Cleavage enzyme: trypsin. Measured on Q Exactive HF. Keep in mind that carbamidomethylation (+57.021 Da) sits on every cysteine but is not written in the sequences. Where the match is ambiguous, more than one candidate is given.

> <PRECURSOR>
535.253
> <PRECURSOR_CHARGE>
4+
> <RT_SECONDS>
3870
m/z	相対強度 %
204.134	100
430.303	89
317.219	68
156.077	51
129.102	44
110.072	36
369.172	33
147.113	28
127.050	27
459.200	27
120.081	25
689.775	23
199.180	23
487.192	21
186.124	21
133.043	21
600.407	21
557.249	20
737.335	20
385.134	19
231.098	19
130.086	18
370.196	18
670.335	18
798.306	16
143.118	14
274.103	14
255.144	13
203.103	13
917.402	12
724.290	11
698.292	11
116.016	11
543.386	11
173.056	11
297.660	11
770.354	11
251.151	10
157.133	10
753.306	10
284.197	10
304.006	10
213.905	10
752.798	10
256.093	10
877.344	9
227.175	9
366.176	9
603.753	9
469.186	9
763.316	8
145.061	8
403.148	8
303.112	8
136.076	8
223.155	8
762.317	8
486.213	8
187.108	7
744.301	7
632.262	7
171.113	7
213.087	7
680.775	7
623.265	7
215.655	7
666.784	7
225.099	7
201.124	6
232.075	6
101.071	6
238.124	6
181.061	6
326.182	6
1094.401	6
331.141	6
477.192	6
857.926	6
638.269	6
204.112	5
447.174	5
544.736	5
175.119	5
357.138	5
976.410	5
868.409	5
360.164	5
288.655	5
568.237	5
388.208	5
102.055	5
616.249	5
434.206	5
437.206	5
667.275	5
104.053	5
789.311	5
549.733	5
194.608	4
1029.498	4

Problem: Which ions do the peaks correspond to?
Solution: 147.113 (y1 +K) | 204.134 (y2 +G) | 317.219 (y3 +L) | 430.303 (y4 +L) | 215.655 (y4^2+) | 543.386 (y5 +I) | 600.407 (y6 +G) | 173.056 (b2 +GD) | 274.103 (b3 +T) | 403.148 (b4 +E) | 632.262 (b12^2+) | 689.775 (b13^2+ +D) | 798.306 (b15^2+ +CG) | 129.102 (y1-H2O) | 130.086 (y1-NH3) | 186.124 (y2-H2O) | 187.108 (y2-NH3) | 256.093 (b3-H2O) | 385.134 (b4-H2O) | 623.265 (b12-H2O^2+) | 680.775 (b13-H2O^2+) | 145.061 (a2) | 284.197 (GIL internal) | 331.141 (CGI internal) | 447.174 (DGHH internal) | 102.055 (imm(E)) | 110.072 (imm(H)) | 133.043 (imm(C(cam)))

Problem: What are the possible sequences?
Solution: GDTEVDGHHSVEDCGILLGK
Probability: 99%

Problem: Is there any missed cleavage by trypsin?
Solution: Zero.